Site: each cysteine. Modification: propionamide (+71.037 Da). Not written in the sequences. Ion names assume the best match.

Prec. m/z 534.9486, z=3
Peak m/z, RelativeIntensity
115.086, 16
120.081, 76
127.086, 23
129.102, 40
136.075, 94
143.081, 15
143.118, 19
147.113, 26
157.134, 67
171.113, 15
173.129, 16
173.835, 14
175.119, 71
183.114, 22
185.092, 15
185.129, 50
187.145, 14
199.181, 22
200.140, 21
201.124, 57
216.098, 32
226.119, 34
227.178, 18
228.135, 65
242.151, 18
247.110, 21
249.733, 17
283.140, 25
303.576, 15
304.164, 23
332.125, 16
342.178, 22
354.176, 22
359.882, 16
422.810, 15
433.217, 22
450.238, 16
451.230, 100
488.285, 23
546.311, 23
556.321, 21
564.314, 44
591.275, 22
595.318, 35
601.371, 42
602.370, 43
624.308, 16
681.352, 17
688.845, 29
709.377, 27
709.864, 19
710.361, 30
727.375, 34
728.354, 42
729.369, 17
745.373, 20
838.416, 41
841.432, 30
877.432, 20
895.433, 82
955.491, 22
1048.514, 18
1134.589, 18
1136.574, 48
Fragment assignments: 451.230 is y3; 136.075 is imm. Y; 895.433 is y7; 120.081 is imm. F; 175.119 is y1; 157.134 is a2; 228.135 is internal-GLG; 185.129 is b2; 1136.574 is y10; 564.314 is y4; 838.416 is y6; 595.318 is b7; 226.119 is y3 2+; 727.375 is y5; 710.361 is y5-NH3; 709.377 is y5-H2O; 283.140 is internal-GPQ; 304.164 is y2; 546.311 is y4-H2O; 433.217 is y3-H2O; 354.176 is internal-AGPQ; 877.432 is y7-H2O; 745.373 is y14 2+; 143.118 is internal-GL-CO; 709.864 is y13 2+; 242.151 is b3; 1048.514 is y9-NH3; 1134.589 is b12-H2O; 681.352 is y12 2+; 332.125 is internal-GE[Dehydrated]Y; 624.308 is y11-NH3 2+; 450.238 is b5-NH3; 171.113 is internal-GL
Peptide call: LAGPQAGLGE[Dehydrated]YLFER
Estimated confidence: 90%
Mods: dehydration on E10
Monoisotopic mass: 1601.8202 Da
Share of listed intensity explained: 62%
Cleavages seen: 12 of 14
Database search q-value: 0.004
Neutral mass: 1601.824 Da
Residues whose order the peaks leave open: P4-Q5, A6-G7

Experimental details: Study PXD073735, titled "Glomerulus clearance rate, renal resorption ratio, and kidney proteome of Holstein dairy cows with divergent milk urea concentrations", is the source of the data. organism=Bos taurus. Experimental condition: strain: German Holstein; material: kidney cortex and medulla; medium: total mixed ration, 15% crude protein. The proteins underwent trypsin digestion. Data acquired on Q Exactive HF.